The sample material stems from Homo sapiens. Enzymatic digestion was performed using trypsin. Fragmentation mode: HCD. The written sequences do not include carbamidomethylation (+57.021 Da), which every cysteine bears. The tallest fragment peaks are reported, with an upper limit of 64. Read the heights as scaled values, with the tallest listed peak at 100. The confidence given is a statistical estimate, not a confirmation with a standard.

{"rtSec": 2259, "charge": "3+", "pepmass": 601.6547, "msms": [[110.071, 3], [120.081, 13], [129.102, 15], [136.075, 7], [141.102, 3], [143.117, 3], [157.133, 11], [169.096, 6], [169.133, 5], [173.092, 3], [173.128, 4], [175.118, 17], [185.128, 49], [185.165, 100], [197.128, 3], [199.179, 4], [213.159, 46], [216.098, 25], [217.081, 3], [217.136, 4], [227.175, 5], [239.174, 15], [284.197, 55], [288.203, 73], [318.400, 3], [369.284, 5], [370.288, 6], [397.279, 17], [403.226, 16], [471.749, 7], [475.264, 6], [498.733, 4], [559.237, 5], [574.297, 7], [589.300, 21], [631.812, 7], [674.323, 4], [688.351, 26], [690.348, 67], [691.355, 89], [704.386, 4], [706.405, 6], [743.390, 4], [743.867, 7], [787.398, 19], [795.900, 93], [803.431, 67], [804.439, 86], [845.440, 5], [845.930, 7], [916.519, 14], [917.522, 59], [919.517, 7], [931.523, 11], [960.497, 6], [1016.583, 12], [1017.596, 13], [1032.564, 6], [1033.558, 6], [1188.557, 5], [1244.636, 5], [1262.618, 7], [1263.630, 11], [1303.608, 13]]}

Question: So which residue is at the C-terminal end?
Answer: R (arginine).

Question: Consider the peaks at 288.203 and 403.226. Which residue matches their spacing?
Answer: The distance between the peaks is 115.023, which fits the residue mass of aspartate (D), 115.027.

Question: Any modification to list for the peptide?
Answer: Yes, specifically deamidation on N7.

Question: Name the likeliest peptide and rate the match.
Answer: LVSQIDN(+0.98)TKLTADDLR
Match confidence: confident

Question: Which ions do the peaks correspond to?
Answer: {"175.118": "y1+", "288.203": "y2+", "403.226": "y3+", "589.300": "y5+", "690.348": "y6+", "803.431": "y7+", "931.523": "y8+", "1032.564": "y9+", "574.297": "y10++", "1262.618": "y11+", "631.812": "y11++", "688.351": "y12++", "795.900": "y14++", "845.440": "y15++", "213.159": "b2+", "1244.636": "y11-H2O+", "743.390": "y13-H2O++", "743.867": "y13-NH3++", "787.398": "y14-NH3++", "185.165": "a2+", "173.092": "internal TA", "216.098": "internal SQ", "217.081": "internal N(+0.98)T", "1033.558": "y9+ 13C"}

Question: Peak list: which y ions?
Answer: y1, y2, y3, y5, y6, y7, y8, y9, y10, y11, y12, y14 and y15.

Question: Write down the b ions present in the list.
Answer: b2.

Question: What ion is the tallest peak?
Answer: m/z 185.165 is assigned as a2+, that is, the first 2 residues (LV), charge 1+, minus CO.